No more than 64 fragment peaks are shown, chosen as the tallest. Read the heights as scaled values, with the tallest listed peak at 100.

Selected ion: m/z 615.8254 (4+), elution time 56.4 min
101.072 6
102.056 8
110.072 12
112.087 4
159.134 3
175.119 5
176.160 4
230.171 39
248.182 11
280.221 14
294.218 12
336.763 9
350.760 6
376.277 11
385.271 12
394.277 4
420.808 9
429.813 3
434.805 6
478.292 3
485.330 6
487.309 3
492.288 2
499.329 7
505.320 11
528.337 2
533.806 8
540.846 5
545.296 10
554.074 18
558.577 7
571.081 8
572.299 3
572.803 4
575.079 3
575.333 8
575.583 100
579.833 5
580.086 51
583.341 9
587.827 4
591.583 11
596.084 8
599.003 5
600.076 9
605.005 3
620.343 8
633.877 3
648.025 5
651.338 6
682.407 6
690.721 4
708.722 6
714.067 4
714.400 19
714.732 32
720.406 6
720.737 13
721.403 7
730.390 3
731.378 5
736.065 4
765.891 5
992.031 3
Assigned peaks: 376.277 is y1 +K[+229.1629] | 505.320 is y2 +E | 620.343 is y3 +D | 545.296 is y7^2 | 294.218 is b1^2 +[+229.1629]-K[+229.1629] | 350.760 is b2^2 +I | 487.309 is y2-H2O | 730.390 is y4-H2O | 731.378 is y4-NH3 | 385.271 is b3-H3PO4^2 | 434.805 is b4-H3PO4^2 | 499.329 is b5-H3PO4^2 | 101.072 is immonium Q | 102.056 is immonium E | 112.087 is immonium R-NH3 | 230.171 is whole tag
Ranking:
#1 [+229.1629]-K[+229.1629]IS[+79.9663]VEM[+15.9949]EGQRQDEK[+229.1629], highly likely, 90%
Theoretical neutral mass: 2459.2700 Da
Matched intensity: 24%
Bonds covered: 6 of 13
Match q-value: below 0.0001
Protein: Microtubule-actin cross-linking factor 1, isoforms 1/2/3/4 (Macf1, Q9QXZ0)
Protein's organism: Mus musculus
Stretches of unproven order: S3-E7, G8-Q11

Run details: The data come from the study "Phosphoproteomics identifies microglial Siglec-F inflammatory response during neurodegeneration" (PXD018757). The material is from Mus musculus. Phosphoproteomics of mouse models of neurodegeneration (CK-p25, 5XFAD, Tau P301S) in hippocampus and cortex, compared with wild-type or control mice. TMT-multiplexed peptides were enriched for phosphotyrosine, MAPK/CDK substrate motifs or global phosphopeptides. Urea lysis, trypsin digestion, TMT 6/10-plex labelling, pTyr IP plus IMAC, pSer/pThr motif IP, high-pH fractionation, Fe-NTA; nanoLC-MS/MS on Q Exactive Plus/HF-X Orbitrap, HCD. Sample details: method: TMT labelled, phosphopeptide enrichment, LC-MS/MS. Digestion enzyme: trypsin. Fragmentation was carried out by HCD.